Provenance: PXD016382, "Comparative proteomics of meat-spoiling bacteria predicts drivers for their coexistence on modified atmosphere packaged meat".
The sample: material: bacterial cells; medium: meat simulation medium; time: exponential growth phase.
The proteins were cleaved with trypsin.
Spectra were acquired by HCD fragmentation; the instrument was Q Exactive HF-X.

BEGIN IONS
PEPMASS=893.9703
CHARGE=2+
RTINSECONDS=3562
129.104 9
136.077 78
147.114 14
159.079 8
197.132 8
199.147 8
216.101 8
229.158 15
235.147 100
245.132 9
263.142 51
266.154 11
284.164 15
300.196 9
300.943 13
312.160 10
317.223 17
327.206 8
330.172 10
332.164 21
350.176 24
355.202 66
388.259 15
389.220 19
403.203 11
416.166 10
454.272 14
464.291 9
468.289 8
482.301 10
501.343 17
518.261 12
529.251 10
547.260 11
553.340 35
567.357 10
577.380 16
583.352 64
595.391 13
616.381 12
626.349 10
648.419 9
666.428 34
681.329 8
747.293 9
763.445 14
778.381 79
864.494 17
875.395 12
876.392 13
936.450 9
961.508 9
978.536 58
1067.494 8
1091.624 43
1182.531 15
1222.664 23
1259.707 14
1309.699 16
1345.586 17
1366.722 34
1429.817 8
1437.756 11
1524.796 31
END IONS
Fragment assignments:
m/z 129.104: y1-18
m/z 136.077: imm. Y
m/z 147.114: y1
m/z 159.079: int. SA
m/z 216.101: int. NT
m/z 235.147: a2
m/z 245.132: b2-18
m/z 263.142: b2
m/z 300.196: y3-17
m/z 317.223: y3
m/z 332.164: b3-18
m/z 350.176: b3
m/z 388.259: y4
m/z 403.203: b4-18
m/z 501.343: y5
m/z 547.260: b6-18
m/z 616.381: y6
m/z 763.445: y7
m/z 864.494: y8
m/z 961.508: y9-17
m/z 978.536: y9
m/z 1091.624: y10
m/z 1222.664: y11
m/z 1309.699: y12
m/z 1366.722: y13
m/z 1437.756: y14
m/z 1524.796: y15
Best hit: YVSAGSMINTFDLAGIK
Confidence: 99%
Modifications: none
Calculated mass: 1785.8971 Da
Precursor mass error: +16.2 ppm
Matched intensity: 51%
Residues the ladder does not order: Y1-V2, G15-I16
Probable co-eluting peptide: IDTLYDMMETEVTAR, charge 2, m/z 894.42; its peaks: b3 330.172, y9 1067.494, y10 1182.531, y11 1345.586